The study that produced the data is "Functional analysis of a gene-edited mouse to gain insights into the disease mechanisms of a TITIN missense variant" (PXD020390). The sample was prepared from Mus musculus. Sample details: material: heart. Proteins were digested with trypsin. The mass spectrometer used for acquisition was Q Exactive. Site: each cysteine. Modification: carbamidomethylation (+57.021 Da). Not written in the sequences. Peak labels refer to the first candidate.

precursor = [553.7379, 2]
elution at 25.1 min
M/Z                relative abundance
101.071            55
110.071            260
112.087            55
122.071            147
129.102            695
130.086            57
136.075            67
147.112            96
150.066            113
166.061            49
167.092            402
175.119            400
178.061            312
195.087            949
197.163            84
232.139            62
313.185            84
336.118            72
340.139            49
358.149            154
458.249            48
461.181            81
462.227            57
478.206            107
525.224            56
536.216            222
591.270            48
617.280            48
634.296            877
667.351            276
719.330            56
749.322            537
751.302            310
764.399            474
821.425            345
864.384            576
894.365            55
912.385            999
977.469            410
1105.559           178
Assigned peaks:
* 175.119 = y1 +R
* 478.206 = y4 +GMD
* 634.296 = y6 +GV
* 749.322 = y7 +D
* 912.385 = y8 +Y
* 525.224 = y9(2+) +H
* 195.087 = b2 +GH
* 358.149 = b3 +Y
* 461.181 = y4-17
* 340.139 = b3-18
* 167.092 = a2
* 336.118 = int YDG
* 110.071 = immonium H
* 112.087 = immonium R-17
* 136.075 = immonium Y
Best candidate: GHYDGVGMDR 99%
Intensity explained: 51%
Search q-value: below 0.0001
From protein: Nebulin-related-anchoring protein (Nrap, Q80XB4)
Protein positions: 415-424
Neutral mass: 1105.461 Da